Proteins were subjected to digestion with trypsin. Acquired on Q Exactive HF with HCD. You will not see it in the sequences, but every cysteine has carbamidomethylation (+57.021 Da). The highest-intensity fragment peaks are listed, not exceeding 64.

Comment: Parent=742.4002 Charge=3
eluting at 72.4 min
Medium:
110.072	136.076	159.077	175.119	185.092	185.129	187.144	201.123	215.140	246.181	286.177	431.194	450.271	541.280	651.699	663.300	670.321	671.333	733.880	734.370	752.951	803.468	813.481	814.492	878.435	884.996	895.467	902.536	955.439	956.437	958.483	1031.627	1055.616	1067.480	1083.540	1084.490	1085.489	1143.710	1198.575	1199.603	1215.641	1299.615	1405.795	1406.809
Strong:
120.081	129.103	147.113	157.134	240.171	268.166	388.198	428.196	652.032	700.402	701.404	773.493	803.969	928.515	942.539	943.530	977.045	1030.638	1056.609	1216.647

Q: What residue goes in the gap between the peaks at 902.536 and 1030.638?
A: Gap: 128.102 | Match: lysine (K) | Residue mass: 128.095

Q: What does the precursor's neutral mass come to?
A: 2224.179 Da, the result of (m/z minus 1.00728) times 3.

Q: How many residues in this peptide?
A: 20 residues in total.

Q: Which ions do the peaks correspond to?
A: y1 147.113 | y2 246.181 | y7 773.493 | y8 902.536 | y9 1030.638 | y10 1143.710 | y12 1405.795 | y13^2 752.951 | y14^2 803.468 | y15^2 884.996 | y16^2 928.515 | y17^2 977.045 | y17^3 651.699 | b2 159.077 | y1-18 129.103 | int(EPFG) 431.194 | int(PSYTVD) 663.300 | imm(F) 120.081 | imm(Y) 136.076 | y17^3 13C 652.032 | y14^2 13C 803.969 | y12 13C 1406.809

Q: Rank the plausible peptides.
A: ASNPSYTVDFIKEPFGLIVK, secure